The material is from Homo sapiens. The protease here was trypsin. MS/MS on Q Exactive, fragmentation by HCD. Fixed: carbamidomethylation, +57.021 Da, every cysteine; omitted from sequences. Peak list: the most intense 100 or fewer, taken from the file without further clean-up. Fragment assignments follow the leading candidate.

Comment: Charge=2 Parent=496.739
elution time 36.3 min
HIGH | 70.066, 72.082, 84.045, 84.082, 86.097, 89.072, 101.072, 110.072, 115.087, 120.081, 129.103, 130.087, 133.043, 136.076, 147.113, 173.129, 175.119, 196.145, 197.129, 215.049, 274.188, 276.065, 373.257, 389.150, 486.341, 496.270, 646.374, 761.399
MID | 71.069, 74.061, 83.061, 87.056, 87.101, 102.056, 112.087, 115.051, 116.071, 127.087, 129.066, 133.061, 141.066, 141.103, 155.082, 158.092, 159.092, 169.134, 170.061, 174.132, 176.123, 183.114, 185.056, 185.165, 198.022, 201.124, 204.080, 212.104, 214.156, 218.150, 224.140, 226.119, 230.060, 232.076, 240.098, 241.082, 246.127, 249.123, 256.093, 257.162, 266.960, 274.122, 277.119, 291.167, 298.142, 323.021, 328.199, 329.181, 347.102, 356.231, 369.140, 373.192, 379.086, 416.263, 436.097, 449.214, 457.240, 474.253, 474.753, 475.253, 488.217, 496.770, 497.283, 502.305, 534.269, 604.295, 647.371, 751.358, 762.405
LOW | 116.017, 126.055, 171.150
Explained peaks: imm V 72.082, imm L/I 86.097, imm L/I M+1 87.101, imm R-NH3 112.087, imm C(cam) 133.043, y1-NH3 158.092, y1 175.119, y1 M+1 176.123, a2 204.080, b2 232.076, y2-NH3 257.162, y2 274.188, b3 347.102, y3-NH3 356.231, int(CLV) 373.192, y3 373.257, int(DCL) 389.150, int(CDC) 436.097, y4 486.341, int(DCLV) 488.217, y5 646.374, y6 761.399, y6 M+1 762.405
Matches:
* ACDCLVVR (0.99)
Molecular formula: C39H69N13O13S2 | Matched intensity: 33% | Bonds covered: 6 of 7 | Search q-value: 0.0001 | From protein: BTB/POZ domain-containing protein KCTD15 (KCTD15, Q96SI1) | Residues: 165-172 | Order taken from the database: A1-C2